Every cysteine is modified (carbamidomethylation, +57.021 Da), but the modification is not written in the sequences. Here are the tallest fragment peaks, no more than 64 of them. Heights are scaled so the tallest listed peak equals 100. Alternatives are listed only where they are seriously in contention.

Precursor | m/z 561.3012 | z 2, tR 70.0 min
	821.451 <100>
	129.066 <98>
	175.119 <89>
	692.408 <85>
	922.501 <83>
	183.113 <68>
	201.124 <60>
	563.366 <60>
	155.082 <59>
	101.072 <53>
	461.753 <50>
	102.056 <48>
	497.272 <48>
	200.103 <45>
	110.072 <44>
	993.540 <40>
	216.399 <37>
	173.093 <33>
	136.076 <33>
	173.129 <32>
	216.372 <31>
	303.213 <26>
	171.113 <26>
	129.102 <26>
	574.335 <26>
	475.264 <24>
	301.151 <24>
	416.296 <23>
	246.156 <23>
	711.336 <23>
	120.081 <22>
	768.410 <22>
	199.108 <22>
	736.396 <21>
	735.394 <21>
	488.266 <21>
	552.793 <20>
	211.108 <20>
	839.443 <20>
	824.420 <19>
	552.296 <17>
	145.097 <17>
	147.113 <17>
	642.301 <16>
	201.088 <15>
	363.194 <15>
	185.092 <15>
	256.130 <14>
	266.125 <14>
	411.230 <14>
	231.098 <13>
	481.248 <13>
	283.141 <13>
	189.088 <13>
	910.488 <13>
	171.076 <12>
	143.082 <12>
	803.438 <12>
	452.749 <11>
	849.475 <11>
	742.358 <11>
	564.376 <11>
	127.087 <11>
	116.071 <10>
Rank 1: GAATEEFIKR (prob. 99%)
Mass error: +0.2 ppm
Share of listed intensity explained: 58%
Bond coverage: 8 of 9
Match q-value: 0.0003
Protein: Fructose-bisphosphate aldolase C (ALDOC, P09972)
Position in protein: 322-331
Specificity: one end was not made by the enzyme
Residues whose order the peaks leave open: G1-A2
Peak assignments:
	821.451 <100> = y6
	129.066 <98> = b2
	175.119 <89> = y1
	692.408 <85> = y5
	922.501 <83> = y7
	183.113 <68> = ?
	201.124 <60> = ?
	563.366 <60> = y4
	155.082 <59> = int(AT-H2O)
	101.072 <53> = a2
	461.753 <50> = y7²⁺
	102.056 <48> = immonium E
	497.272 <48> = y8²⁺
	200.103 <45> = b3
	110.072 <44> = ?
	993.540 <40> = y8
	216.399 <37> = ?
	173.093 <33> = int(AT)
	136.076 <33> = ?
	173.129 <32> = ?
	216.372 <31> = ?
	303.213 <26> = y2
	171.113 <26> = ?
	129.102 <26> = ?
	574.335 <26> = ?
	475.264 <24> = ?
	301.151 <24> = b4
	416.296 <23> = y3
	246.156 <23> = ?
	711.336 <23> = ?
	120.081 <22> = immonium F
	768.410 <22> = ?
	199.108 <22> = ?
	736.396 <21> = ?
	735.394 <21> = ?
	488.266 <21> = y8-H2O²⁺
	552.793 <20> = prec-NH3²⁺
	211.108 <20> = ?
	839.443 <20> = ?
	824.420 <19> = ?
	552.296 <17> = prec-H2O²⁺
	145.097 <17> = int(AT-CO)
	147.113 <17> = ?
	642.301 <16> = ?
	201.088 <15> = ?
	363.194 <15> = ?
	185.092 <15> = ?
	256.130 <14> = ?
	266.125 <14> = ?
	411.230 <14> = y6²⁺
	231.098 <13> = int(TE)
	481.248 <13> = ?
	283.141 <13> = b4-H2O
	189.088 <13> = ?
	910.488 <13> = ?
	171.076 <12> = ?
	143.082 <12> = int(AA)
	803.438 <12> = y6-H2O
	452.749 <11> = y7-H2O²⁺
	849.475 <11> = ?
	742.358 <11> = ?
	564.376 <11> = ?
	127.087 <11> = ?
	116.071 <10> = ?

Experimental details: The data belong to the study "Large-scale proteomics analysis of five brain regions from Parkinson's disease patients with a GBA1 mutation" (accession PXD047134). Sampled organism(s): Homo sapiens. Experimental condition: material: brain tissue; clinical group: idiopathic Parkinson's disease. Cleaved with trypsin. Recorded with HCD fragmentation (instrument: Q Exactive HF).